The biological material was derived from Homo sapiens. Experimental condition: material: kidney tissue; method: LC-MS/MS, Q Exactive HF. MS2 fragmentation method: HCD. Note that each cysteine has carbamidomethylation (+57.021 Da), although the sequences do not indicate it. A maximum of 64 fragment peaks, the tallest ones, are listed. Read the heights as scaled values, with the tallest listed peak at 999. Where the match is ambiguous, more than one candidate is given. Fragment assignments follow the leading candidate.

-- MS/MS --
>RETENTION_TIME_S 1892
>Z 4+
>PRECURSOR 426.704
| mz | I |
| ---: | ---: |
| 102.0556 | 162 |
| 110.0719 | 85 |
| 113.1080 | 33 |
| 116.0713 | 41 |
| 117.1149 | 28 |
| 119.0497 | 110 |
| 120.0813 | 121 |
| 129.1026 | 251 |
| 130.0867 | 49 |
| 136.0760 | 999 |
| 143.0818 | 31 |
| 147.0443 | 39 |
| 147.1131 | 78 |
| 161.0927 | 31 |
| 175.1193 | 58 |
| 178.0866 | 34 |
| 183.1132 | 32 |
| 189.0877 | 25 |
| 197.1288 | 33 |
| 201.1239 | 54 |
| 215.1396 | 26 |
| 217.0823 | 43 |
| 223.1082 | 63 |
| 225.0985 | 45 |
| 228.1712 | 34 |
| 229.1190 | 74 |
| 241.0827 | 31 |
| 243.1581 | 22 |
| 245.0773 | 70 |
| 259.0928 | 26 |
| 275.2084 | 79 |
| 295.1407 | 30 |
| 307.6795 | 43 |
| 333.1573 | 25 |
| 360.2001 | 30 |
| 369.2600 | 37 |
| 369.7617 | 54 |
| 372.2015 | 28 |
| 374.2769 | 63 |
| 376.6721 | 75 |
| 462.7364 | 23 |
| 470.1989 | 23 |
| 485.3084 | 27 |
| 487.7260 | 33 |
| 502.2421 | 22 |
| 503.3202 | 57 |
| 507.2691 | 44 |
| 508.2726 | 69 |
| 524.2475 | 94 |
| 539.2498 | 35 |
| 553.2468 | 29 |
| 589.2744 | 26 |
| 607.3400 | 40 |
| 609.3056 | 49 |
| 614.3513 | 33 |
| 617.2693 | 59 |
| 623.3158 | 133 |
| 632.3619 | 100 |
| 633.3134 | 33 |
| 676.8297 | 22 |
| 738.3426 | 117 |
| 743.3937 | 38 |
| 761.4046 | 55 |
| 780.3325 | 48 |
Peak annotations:
| m/z | ion |
|---|---|
| 147.1131 | y1 +K |
| 275.2084 | y2 +K |
| 374.2769 | y3 +V |
| 503.3202 | y4 +E |
| 632.3619 | y5 +E |
| 761.4046 | y6 +E |
| 462.7364 | y7^2 +Y |
| 633.3134 | y10^2 +HGF |
| 676.8297 | y11^2 +S |
| 780.3325 | b7 |
| 129.1026 | y1-18 |
| 130.0867 | y1-17 |
| 485.3084 | y4-18 |
| 243.1581 | y4-18^2 |
| 614.3513 | y5-18 |
| 307.6795 | y5-18^2 |
| 743.3937 | y6-18 |
| 372.2015 | y6-18^2 |
| 223.1082 | a2 |
| 161.0927 | internal ST-28 |
| 189.0877 | internal ST |
| 201.1239 | internal EV-28 |
| 225.0985 | internal SH |
| 228.1712 | internal VK |
| 229.1190 | internal EV |
| 241.0827 | internal EE-18 |
| 259.0928 | internal EE |
| 102.0556 | immonium E |
| 110.0719 | immonium H |
| 120.0813 | immonium F |
| 136.0760 | immonium Y |
Match: YSTSHGFYEEEVKK
ID confidence: 0.99
Mods: none
Elemental formula: C77H110N18O26
Share of listed intensity explained: 64%
Cleavages seen: 9 of 13
Species: Homo sapiens
Measured neutral mass: 1702.787 Da
Order taken from the database: Y1-T3, H5-F7